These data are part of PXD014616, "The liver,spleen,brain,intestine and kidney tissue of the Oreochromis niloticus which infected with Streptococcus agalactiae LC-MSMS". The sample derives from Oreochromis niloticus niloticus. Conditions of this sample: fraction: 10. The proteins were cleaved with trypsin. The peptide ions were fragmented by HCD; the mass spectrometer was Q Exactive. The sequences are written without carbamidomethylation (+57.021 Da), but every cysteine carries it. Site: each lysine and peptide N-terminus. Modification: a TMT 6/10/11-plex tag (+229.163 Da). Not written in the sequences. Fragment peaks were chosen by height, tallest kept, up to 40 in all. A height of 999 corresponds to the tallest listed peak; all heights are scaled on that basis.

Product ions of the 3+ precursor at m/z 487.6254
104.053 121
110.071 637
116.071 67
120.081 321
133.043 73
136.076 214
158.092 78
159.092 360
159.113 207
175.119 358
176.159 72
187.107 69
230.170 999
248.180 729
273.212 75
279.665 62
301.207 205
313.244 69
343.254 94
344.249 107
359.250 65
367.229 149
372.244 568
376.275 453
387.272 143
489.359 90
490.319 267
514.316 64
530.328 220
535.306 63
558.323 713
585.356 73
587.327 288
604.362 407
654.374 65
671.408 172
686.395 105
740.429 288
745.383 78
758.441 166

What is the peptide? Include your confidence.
{"AAWISVNNK": "99%"}

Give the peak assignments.
159.092: immonium W
159.113: internal SV-CO
187.107: internal SV
230.170: tag ion
273.212: a1
301.207: b1
344.249: a2
359.250: y1-NH3
372.244: b2
376.275: y1
490.319: y2
530.328: a3
558.323: b3
604.362: y3
671.408: b4
740.429: b5-H2O
758.441: b5

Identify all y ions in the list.
y1, y2 and y3.

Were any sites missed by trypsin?
Missed cleavages: none.